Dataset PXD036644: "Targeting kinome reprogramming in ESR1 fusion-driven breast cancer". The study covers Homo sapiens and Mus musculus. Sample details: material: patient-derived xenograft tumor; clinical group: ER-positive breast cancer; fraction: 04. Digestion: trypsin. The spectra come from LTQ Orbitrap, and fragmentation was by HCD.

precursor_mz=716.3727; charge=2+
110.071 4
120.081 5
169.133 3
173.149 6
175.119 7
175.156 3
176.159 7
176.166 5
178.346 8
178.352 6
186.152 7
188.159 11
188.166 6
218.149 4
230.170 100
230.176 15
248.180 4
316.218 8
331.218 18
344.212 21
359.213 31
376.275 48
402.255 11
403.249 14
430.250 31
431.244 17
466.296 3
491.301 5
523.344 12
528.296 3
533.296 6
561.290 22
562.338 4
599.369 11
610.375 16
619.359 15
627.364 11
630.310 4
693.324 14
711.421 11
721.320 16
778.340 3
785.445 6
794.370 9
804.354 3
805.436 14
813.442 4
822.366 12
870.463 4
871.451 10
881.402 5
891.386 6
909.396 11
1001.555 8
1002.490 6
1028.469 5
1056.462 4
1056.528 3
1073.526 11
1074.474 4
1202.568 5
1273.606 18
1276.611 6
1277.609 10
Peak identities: 376.275 -> y_1 | 523.344 -> y_2 | 610.375 -> y_3 | 711.421 -> y_4 | 871.451 -> y_5 | 1002.490 -> y_6 | 1073.526 -> y_7 | 359.213 -> b_1 | 430.250 -> b_2 | 561.290 -> b_3 | 721.320 -> b_4 | 822.366 -> b_5 | 909.396 -> b_6 | 1056.462 -> b_7 | 804.354 -> b_5-H2O | 891.386 -> b_6-H2O | 331.218 -> a_1 | 402.255 -> a_2 | 533.296 -> a_3 | 693.324 -> a_4 | 794.370 -> a_5 | 881.402 -> a_6 | 1028.469 -> a_7 | 120.081 -> imm F | 230.170 -> whole tag
Possible peptides: {"(tmt)-EAMC(cam)TSFK(tmt)": "confident, 99%"}
Chemical formula: C56[13C]8H104N12[15N]2O18S2
Share of listed intensity explained: 59%
Bonds covered: 7 of 7
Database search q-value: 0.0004
Protein match: Albumin (Alb, P07724)
Protein positions: 145-152
Taxon: Mus musculus
Termini: one end was not made by the enzyme